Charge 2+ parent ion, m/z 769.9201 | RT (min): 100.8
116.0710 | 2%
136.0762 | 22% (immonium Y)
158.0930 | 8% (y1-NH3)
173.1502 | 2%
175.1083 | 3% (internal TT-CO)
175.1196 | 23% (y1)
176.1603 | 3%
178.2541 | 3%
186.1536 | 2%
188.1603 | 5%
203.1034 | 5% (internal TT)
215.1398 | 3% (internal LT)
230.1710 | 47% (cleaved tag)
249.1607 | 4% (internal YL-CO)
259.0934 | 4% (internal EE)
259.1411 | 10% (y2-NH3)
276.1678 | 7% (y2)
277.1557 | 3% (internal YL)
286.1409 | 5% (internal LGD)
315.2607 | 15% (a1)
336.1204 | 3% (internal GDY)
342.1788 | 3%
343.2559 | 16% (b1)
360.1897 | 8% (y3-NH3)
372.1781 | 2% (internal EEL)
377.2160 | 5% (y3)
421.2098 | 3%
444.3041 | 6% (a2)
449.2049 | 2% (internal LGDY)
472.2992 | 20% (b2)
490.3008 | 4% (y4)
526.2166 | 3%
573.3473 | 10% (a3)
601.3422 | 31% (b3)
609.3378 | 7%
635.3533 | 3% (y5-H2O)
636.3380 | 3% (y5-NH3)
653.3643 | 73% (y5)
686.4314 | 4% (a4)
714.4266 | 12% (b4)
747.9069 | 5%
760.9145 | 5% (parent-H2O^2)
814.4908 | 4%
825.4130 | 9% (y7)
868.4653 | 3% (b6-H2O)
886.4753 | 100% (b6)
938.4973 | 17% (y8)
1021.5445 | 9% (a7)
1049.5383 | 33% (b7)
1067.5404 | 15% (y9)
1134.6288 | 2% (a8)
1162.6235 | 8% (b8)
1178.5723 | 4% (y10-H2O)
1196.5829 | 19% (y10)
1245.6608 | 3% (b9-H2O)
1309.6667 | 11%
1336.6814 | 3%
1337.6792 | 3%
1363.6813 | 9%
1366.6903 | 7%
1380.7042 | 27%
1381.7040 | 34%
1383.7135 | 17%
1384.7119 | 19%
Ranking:
  [TMT6plex]-LEELGDYLTTR (prob. 99%)
Modified residues: a TMT 6/10/11-plex tag on the N-terminus; Cleavages seen: 9 of 10; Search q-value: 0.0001; Species: Desulfitobacterium hafniense; Order not shown by the fragments: G5-D6

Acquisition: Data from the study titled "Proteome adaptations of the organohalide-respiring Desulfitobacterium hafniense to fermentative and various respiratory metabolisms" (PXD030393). Sample organism: Desulfitobacterium hafniense DCB-2. Experimental condition: strain: DCB-2; material: cells; extract: OFF-Gel peptide fraction; fraction: 01. Proteins were digested with trypsin. Spectra from Orbitrap Fusion Lumos, fragmentation method HCD.